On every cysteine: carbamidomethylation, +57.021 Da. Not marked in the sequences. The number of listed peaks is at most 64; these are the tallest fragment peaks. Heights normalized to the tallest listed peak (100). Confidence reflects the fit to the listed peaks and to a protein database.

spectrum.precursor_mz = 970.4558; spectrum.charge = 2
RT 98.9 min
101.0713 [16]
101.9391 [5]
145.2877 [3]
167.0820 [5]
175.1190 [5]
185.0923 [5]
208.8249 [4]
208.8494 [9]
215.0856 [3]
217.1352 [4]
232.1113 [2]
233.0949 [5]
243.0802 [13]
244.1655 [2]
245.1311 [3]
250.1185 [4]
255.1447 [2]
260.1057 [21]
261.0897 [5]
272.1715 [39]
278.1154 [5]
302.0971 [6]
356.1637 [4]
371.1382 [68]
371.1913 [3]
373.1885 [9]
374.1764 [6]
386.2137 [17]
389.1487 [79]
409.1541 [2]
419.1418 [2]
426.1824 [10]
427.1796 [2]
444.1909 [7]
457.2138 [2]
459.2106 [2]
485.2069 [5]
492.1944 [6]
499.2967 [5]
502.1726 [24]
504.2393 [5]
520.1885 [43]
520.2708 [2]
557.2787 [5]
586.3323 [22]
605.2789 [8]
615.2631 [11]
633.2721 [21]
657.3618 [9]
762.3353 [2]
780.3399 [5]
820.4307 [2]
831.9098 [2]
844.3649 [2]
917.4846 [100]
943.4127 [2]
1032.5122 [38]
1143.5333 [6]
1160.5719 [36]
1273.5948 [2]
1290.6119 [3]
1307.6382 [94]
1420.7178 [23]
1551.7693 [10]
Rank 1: EMQMIFQDPYASLNPR (prob. 99%)
Elemental formula: C85H130N22O26S2
Error: +0.1 ppm
Share of listed intensity explained: 87%
Backbone bonds with an ion: 14 of 15
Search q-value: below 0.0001
Protein: ABC transporter ATP-binding protein (BSQ49_01080, A0A3S6QM41)
Residues: 92-107
Precursor neutral mass: 1938.897 Da
Interpreted peaks:
m/z 175.1190: y1
m/z 272.1715: y2
m/z 386.2137: y3
m/z 499.2967: y4
m/z 586.3323: y5
m/z 657.3618: y6
m/z 820.4307: y7
m/z 917.4846: y8
m/z 1032.5122: y9
m/z 1160.5719: y10
m/z 1307.6382: y11
m/z 1420.7178: y12
m/z 1551.7693: y13
m/z 261.0897: b2
m/z 389.1487: b3
m/z 520.1885: b4
m/z 633.2721: b5
m/z 780.3399: b6
m/z 255.1447: y2-NH3
m/z 1143.5333: y10-NH3
m/z 1290.6119: y11-NH3
m/z 831.9098: y14-NH3++
m/z 243.0802: b2-H2O
m/z 371.1382: b3-H2O
m/z 502.1726: b4-H2O
m/z 615.2631: b5-H2O
m/z 762.3353: b6-H2O
m/z 233.0949: a2
m/z 492.1944: a4
m/z 605.2789: a5
m/z 217.1352: internal MI-CO
m/z 232.1113: internal MQ-CO
m/z 245.1311: internal MI
m/z 260.1057: internal MQ
m/z 373.1885: internal QMI
m/z 101.0713: imm. Q

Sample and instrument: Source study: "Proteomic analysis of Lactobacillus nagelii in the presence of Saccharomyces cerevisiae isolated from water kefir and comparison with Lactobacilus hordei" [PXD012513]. Sample details: organism: Liquorilactobacillus hordei; strain: TMW 1.1822; material: whole culture cells; treatment: none (single culture); time: 10 hour; medium: water kefir medium. The protein sample was treated with trypsin for digestion. Run on Q Exactive HF, fragmented with HCD.